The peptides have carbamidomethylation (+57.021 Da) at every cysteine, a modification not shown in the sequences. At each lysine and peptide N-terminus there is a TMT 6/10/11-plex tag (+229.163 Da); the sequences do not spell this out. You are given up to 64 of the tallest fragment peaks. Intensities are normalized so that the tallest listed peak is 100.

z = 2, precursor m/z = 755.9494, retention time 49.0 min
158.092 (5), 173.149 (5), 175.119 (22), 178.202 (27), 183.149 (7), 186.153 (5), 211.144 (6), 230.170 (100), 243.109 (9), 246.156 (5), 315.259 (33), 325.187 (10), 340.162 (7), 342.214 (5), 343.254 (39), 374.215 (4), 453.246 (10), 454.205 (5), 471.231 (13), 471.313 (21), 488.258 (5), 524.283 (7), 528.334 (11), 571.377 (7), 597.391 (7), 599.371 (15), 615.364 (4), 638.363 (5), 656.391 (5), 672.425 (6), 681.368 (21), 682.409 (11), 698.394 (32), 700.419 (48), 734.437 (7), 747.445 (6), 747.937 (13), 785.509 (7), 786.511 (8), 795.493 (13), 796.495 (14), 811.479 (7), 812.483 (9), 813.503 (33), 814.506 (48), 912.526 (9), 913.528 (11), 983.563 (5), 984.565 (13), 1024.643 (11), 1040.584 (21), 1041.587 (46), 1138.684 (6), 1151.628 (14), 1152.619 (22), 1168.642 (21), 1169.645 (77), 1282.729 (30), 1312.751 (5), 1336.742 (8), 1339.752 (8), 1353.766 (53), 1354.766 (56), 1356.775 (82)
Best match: IQGATIPINQAR
Confidence: very high, 99%
Close rivals: nothing close
Elemental formula: C63[13C]4H116N19[15N]O19; Theoretical neutral mass: 1509.8830 Da; Intensity explained: 46%; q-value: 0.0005; Species: Mus musculus; Observed mass: 1509.884 Da; Stretches of unproven order: P7-I8
Matched peaks: 158.092 is y1-NH3 | 175.119 is y1 | 230.170 is cleaved tag | 246.156 is y2 | 315.259 is a1 | 325.187 is int PIN | 343.254 is b1 | 374.215 is y3 | 453.246 is int PINQ | 471.231 is y4-NH3 | 471.313 is b2 | 488.258 is y4 | 524.283 is int PINQA | 528.334 is b3 | 571.377 is a4 | 599.371 is b4 | 672.425 is a5 | 681.368 is y6-NH3 | 682.409 is b5-H2O | 698.394 is y6 | 700.419 is b5 | 785.509 is a6 | 795.493 is b6-H2O | 811.479 is y7 | 813.503 is b6 | 912.526 is y8 | 983.563 is y9 | 1040.584 is y10 | 1168.642 is y11

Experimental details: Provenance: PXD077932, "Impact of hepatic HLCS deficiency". Source organism: Mus musculus. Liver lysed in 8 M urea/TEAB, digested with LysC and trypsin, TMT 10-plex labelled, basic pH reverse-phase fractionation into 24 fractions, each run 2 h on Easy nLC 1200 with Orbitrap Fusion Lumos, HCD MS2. Experimental condition: run type: fraction series; material: liver; genotype: Hlcs floxed; time: 24 h fasted; tmt mix: eGFP-injected control and iCre-injected Hlcs liver knockout; fraction: 4. Proteolytic enzyme: trypsin. Instrument = Orbitrap Fusion Lumos; fragmentation = HCD.